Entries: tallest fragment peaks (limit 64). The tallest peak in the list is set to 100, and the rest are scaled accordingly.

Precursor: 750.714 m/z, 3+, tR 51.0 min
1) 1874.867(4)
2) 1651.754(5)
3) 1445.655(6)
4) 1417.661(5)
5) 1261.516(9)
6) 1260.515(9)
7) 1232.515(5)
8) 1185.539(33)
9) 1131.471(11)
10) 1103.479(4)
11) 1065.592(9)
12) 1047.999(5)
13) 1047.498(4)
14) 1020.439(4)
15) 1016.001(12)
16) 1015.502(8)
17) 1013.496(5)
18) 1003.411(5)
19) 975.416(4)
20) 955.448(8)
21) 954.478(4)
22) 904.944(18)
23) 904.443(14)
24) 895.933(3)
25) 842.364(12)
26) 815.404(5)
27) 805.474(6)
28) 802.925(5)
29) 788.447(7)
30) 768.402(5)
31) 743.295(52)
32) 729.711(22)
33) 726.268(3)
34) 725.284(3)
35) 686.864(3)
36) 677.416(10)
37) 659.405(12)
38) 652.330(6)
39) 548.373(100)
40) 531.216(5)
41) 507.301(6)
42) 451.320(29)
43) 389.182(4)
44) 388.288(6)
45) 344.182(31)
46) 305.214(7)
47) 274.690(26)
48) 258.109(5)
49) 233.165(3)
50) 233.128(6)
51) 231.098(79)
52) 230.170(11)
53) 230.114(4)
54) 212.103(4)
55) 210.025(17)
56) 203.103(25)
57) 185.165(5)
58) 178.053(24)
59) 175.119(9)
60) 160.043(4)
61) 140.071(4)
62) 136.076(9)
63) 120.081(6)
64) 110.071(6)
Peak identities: 136.076 = Y immonium; 203.103 = a2; 230.114 = int. QE-28; 231.098 = b2; 258.109 = int. QE; 274.690 = y2^2+; 305.214 = cleaved tag; 344.182 = b3; 389.182 = int. PYQ; 451.320 = y1; 548.373 = y2; 659.405 = y3-18; 677.416 = y3; 788.447 = y4-17; 805.474 = y4; 895.933 = y13-17^2+; 904.443 = y13^2+; 904.944 = y13^2+ 13C; 1065.592 = y6; 1185.539 = b11; 1417.661 = a13; 1445.655 = b13
Suggested sequence: TEIVPDRDGSDPYQEPK[TMTpro], near certain, 99%
Modified residues: a TMTpro tag on K17; Theoretical neutral mass: 2249.1136 Da; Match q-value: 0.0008; Order not fixed by the main ion series: T1-E2, P5-D11, P12-Y13

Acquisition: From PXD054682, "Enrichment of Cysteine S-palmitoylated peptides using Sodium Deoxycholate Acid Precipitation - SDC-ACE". Species in the dataset: Acyrthosiphon pisum and Mus musculus. Sample details: material: tissue membrane protein fraction (pooled TMT mix of six tissues); tmt channels: kidney, heart, brain, liver, brown adipose tissue, white adipose tissue (2 replicates each), tissue mixture; extract: SDC-ACE enriched de-palmitoylated peptides; method: TMTpro labelling, high pH RP fractionation, Orbitrap Exploris 480, HCD; fraction: high pH fraction 04. The digesting enzyme was trypsin. The method of fragmentation was HCD.